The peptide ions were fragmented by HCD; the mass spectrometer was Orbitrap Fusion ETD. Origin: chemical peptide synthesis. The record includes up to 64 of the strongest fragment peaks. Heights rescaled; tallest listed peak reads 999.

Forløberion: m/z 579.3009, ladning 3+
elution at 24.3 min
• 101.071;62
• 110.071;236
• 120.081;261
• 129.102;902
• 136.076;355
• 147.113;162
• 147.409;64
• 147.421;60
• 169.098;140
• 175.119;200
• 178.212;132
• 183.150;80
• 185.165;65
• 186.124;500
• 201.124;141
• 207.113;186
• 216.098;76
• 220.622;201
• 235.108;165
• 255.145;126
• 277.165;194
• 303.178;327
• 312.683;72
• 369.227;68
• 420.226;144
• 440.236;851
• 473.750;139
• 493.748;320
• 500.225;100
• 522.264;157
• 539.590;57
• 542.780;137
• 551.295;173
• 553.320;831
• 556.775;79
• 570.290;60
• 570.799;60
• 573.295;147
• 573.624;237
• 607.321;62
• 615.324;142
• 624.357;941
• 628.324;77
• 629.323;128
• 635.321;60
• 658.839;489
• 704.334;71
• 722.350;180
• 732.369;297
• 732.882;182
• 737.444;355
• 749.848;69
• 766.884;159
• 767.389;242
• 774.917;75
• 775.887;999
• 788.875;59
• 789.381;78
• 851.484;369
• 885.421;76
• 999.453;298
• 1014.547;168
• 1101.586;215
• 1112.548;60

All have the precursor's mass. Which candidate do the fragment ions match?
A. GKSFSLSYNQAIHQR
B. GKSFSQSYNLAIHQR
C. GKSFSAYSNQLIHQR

Answer: B
Matches among the b and y ions: 16 for A, 27 for B and 12 for C.

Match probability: 99%
Annotated peaks:
immonium Q: 101.071
immonium H: 110.071
immonium F: 120.081
immonium Y: 136.076
b2-NH3: 169.098
y1: 175.119
b2: 186.124
internal SF-CO: 207.113
internal SQ: 216.098
y3²⁺: 220.622
internal SF: 235.108
b3-H2O: 255.145
y4²⁺: 277.165
y2: 303.178
y5²⁺: 312.683
y6²⁺: 369.227
b4: 420.226
y3: 440.236
b9²⁺: 500.225
y9-NH3²⁺: 542.780
y9²⁺: 551.295
y4: 553.320
b10²⁺: 556.775
precursor-H2O³⁺: 573.295
precursor-NH3³⁺: 573.624
a6: 607.321
y10²⁺: 615.324
y5: 624.357
b6: 635.321
y11²⁺: 658.839
b7-H2O: 704.334
b7: 722.350
y12²⁺: 732.369
y12²⁺ iso1: 732.882
y6: 737.444
y13-H2O²⁺: 766.884
y13-NH3²⁺: 767.389
y13²⁺: 775.887
y7: 851.484
b8: 885.421
b9: 999.453
y8: 1014.547
y9: 1101.586
b10: 1112.548